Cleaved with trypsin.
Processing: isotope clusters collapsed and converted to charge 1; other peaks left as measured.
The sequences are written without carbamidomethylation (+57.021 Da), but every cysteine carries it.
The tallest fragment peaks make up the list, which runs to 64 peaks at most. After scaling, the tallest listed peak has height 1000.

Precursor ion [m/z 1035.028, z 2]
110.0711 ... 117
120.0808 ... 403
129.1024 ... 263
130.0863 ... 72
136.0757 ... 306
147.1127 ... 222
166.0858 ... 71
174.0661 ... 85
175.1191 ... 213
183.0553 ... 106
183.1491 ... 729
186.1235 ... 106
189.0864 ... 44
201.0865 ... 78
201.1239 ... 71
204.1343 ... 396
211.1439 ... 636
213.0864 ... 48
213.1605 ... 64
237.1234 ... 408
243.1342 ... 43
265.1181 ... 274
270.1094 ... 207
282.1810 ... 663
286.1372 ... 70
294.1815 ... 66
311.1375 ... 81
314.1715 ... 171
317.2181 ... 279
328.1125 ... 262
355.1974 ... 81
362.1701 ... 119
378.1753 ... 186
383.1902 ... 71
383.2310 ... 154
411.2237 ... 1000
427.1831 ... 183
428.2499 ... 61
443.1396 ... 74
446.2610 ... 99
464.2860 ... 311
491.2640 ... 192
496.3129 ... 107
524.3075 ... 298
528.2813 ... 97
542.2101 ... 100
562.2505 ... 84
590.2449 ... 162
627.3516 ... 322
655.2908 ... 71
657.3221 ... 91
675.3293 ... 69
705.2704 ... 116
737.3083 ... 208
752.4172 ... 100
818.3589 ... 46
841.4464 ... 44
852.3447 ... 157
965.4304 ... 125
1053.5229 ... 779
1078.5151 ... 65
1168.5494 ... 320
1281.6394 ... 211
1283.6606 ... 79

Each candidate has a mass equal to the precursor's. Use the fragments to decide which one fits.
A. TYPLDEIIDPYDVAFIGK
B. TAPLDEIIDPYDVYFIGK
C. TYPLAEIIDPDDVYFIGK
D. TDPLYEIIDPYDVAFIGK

The answer is C, TYPLAEIIDPDDVYFIGK. Matched fragment ions of the b and y series: 6 for A, 7 for B, 12 for C and 4 for D.

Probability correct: 99%
Peaks accounted for: 411.2237 internal-PLAE, 1053.5229 y9, 282.1810 internal-PLA, 237.1234 a2, 120.0808 F immonium, 204.1343 y2, 627.3516 y5, 1168.5494 y10, 464.2860 y4, 136.0757 Y immonium, 524.3075 internal-PLAEI, 317.2181 y3, 265.1181 b2, 129.1024 y1-H2O, 328.1125 internal-DPD, 147.1127 y1, 1281.6394 y11, 737.3083 internal-PDDVYF, 427.1831 internal-PDDV, 314.1715 internal-LAE, 590.2449 internal-PDDVY, 362.1701 b3, 186.1235 y2-H2O, 528.2813 b5-H2O, 657.3221 b6-H2O, 443.1396 internal-DPDD, 130.0863 y1-NH3, 675.3293 b6, 841.4464 y7